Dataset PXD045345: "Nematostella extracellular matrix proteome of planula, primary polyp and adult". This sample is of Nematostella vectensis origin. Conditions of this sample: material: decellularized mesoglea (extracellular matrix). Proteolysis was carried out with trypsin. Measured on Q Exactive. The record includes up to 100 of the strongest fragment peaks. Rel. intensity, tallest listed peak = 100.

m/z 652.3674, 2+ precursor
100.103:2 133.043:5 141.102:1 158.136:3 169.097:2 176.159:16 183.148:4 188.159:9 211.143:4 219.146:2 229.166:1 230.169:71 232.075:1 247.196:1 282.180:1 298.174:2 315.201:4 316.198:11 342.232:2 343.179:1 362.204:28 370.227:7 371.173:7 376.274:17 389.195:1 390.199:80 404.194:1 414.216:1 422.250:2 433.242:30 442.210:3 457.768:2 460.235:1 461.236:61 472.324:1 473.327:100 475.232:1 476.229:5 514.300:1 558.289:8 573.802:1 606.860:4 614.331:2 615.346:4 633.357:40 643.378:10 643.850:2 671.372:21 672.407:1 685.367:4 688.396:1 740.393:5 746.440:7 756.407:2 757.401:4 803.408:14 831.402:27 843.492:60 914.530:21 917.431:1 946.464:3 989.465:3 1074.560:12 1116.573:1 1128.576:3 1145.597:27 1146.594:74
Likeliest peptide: (+229.16)-C(+57.02)APIC(+57.02)PK(+229.16) - 0.99
PTMs: a TMT 6/10/11-plex tag on the N-terminus, carbamidomethylation on C1, carbamidomethylation on C5 and a TMT 6/10/11-plex tag on K7
Molecular formula: C51[13C]8H100N12[15N]2O14S2
Error: +0.7 ppm
Protein match: Kazal-like domain-containing protein (NEMVEDRAFT_v1g205537, A7S1Y8)
Location: 130-136
Measured neutral mass: 1302.720 Da
Marked peaks:
376.274  y1 +K(+229.16)
473.327  y2 +P
633.357  y3 +C(+57.02)
746.440  y4 +I
843.492  y5 +P
422.250  y5(2+)
914.530  y6 +A
457.768  y6(2+)
390.199  b1 +(+229.16)-C(+57.02)
461.236  b2 +A
558.289  b3 +P
671.372  b4 +I
831.402  b5 +C(+57.02)
615.346  y3-H2O
362.204  a1
433.242  a2
643.378  a4
803.408  a5
643.850  p-NH3(2+)
141.102  internal AP-CO
169.097  internal AP
183.148  internal PI-CO
211.143  internal PI
282.180  internal API
371.173  internal PIC(+57.02)
442.210  internal APIC(+57.02)
133.043  immonium C(cam)
230.169  tag ion